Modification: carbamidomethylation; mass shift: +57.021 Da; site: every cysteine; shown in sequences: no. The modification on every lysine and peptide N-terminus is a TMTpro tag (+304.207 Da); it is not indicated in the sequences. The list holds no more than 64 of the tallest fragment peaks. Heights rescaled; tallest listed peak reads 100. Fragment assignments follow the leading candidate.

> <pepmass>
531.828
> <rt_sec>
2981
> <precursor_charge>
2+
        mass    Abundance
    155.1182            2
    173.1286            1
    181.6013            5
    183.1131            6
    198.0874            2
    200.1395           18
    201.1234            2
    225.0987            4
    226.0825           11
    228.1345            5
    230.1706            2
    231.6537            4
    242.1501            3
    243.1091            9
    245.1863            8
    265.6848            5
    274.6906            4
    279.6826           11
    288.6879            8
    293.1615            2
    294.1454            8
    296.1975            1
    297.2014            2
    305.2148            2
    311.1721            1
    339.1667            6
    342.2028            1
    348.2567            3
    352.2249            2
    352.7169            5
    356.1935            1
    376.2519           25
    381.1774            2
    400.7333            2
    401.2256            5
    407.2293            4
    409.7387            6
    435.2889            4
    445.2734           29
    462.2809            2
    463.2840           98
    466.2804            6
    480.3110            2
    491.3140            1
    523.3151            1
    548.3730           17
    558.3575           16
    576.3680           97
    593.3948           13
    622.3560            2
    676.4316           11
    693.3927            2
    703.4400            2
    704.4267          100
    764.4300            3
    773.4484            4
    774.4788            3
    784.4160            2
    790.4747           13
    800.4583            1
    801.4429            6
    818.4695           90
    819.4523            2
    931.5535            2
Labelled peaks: 245.1863 y2 +LL | 376.2519 b1 +A | 463.2840 b2 +S | 576.3680 b3 +L | 704.4267 b4 +Q | 818.4695 b5 +N | 931.5535 b6 +L | 342.2028 y3-NH3 | 445.2734 b2-H2O | 558.3575 b3-H2O | 800.4583 b5-H2O | 801.4429 b5-NH3 | 348.2567 a1 | 435.2889 a2 | 548.3730 a3 | 676.4316 a4 | 790.4747 a5 | 523.3151 parent-NH3 2+ | 173.1286 SL-CO internal | 183.1131 SL-H2O internal | 200.1395 NL-CO internal | 201.1234 SL internal | 228.1345 NL internal | 242.1501 LQ internal | 243.1091 QN internal | 356.1935 LQN internal | 305.2148 tag ion
Peptide: ASLQNLL (secure, 99%)
PTMs: only the fixed ones; Share of listed intensity explained: 80%; Bond coverage: 6 of 6; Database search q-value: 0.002; Organism: Mus musculus; Specificity: one end was not made by the enzyme; Order taken from the database: none

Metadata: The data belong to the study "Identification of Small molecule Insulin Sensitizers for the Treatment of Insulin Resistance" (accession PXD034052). Organism of origin: Mus musculus. Sample conditions: multiplex: pooled TMTpro-16plex channels of mixed experimental conditions. The proteins underwent trypsin digestion. The fragmentation method was HCD, and the measurements were made on Orbitrap Eclipse.